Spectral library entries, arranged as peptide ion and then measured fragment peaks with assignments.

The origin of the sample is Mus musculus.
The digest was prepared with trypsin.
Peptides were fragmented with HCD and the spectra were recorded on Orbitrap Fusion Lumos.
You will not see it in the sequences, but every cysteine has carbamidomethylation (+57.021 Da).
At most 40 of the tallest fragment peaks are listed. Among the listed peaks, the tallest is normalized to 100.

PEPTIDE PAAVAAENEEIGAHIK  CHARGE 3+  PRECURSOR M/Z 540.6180
129.065 (20)[internal-GA] 129.102 (67)[y1-H2O] 141.102 (27)[a2] 143.118 (55)[internal-AV-CO] 147.112 (21)[y1] 169.097 (33)[b2]
171.113 (35)[internal-AV] 173.492 (20) 240.134 (52)[b3] 242.150 (17)[internal-AAV] 244.092 (20)[internal-EN] 266.125 (30)[internal-GAH]
311.208 (20)[a4] 339.203 (38)[b4] 341.218 (18) 342.221 (24) 379.209 (28)[internal-IGAH] 397.256 (22)[y3]
410.240 (49)[b5] 426.308 (17) 427.311 (64) 455.306 (72) 473.309 (19) 481.278 (46)[b6]
496.270 (17) 509.283 (26) 512.401 (17) 525.315 (100)[y5] 560.318 (22) 572.377 (19)
610.324 (31)[b7] 638.400 (78)[y6] 675.372 (17) 719.446 (18) 724.366 (17)[b8] 725.398 (21)
767.443 (51)[y7] 853.408 (20)[b9] 896.485 (23)[y8] 991.535 (72)
Assignment confidence: very strong

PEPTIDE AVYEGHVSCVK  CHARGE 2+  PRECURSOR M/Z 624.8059
129.102 (58)[y1-H2O] 130.086 (14)[y1-NH3] 136.076 (32)[Y immonium] 143.118 (37)[a2] 147.113 (55)[y1] 149.464 (11)
171.113 (12)[b2] 173.497 (20) 178.053 (84) 195.087 (18) 201.087 (52) 204.134 (32)
209.103 (24) 210.025 (19) 213.159 (12) 234.023 (17) 244.166 (26) 251.121 (12)
276.170 (14) 280.141 (22) 294.181 (99) 309.058 (17) 332.128 (100) 425.222 (99)
427.208 (22) 451.201 (26) 479.195 (18) 493.245 (23)[y4] 498.285 (15) 526.277 (49)
539.753 (30)[y9²⁺] 592.306 (18)[y5] 607.276 (21) 615.277 (14) 615.795 (11)[precursor-H2O²⁺] 786.393 (30)[y7]
915.435 (23)[y8] 1053.469 (16) 1078.496 (29)[y9] 1110.489 (15)
Assignment confidence: very strong